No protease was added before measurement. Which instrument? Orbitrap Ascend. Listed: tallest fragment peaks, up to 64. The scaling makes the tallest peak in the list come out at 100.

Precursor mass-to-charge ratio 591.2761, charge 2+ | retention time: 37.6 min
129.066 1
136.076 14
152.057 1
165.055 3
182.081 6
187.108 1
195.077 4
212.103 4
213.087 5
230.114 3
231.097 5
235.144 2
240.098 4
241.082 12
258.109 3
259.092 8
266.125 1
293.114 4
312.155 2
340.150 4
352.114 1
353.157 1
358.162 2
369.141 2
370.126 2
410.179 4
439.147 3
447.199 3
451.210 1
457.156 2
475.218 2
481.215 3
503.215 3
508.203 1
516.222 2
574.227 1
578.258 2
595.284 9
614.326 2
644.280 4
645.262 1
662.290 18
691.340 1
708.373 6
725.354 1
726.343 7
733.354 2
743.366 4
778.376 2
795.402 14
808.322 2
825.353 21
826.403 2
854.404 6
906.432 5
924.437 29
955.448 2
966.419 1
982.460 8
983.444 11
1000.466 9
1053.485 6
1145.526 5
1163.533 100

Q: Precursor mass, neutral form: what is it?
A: A neutral mass of 1180.538 Da follows from (m/z − 1.00728) × 2.

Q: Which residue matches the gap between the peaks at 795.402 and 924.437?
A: A difference of 129.035 is observed; it matches glutamate (E), residue mass 129.043.

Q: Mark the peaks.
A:
  182.081 y1 +Y
  595.284 y4 +RQE
  708.373 y5 +L
  795.402 y6 +S
  924.437 y7 +E
  1053.485 y8 +E
  258.109 b2 +QE
  743.366 b6
  1000.466 b8 +QE
  293.114 y2-H2O
  578.258 y4-NH3
  691.340 y5-NH3
  778.376 y6-NH3
  906.432 y7-H2O
  240.098 b2-H2O
  241.082 b2-NH3
  369.141 b3-H2O
  370.126 b3-NH3
  457.156 b4-NH3
  725.354 b6-H2O
  726.343 b6-NH3
  854.404 b7-NH3
  982.460 b8-H2O
  983.444 b8-NH3
  230.114 a2
  136.076 Y immonium

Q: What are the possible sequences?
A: QEESLRQEY, probability 99%
Likely co-fragmented peptide: EEVYAGSHQY [z=2] - b2 259.092, b3 358.162, y3 447.199, y6 662.290, y7 825.353